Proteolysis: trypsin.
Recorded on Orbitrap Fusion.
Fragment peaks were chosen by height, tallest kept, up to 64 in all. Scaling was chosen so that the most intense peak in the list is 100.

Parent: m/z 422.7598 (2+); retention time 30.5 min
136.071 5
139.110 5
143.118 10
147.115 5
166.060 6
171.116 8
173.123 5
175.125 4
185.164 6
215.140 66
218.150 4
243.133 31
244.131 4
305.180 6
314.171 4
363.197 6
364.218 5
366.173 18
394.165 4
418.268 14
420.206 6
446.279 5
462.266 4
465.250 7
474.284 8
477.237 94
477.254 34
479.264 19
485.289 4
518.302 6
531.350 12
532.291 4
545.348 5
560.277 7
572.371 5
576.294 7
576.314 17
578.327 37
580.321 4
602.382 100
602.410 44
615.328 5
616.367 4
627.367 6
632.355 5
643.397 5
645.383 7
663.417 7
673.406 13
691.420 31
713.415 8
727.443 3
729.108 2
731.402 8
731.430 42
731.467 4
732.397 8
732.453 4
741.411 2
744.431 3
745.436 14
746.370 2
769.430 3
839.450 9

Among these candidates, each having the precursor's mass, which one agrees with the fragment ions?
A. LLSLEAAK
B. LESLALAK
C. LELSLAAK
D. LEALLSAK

The answer is D, LEALLSAK.

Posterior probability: 99%
Assigned peaks:
- y1, 147.115
- a2, 215.140
- y2, 218.150
- b2, 243.133
- y3, 305.180
- b3, 314.171
- y4, 418.268
- y5, 531.350
- y6, 602.382
- b6, 627.367
- y7-H2O, 713.415
- y7, 731.430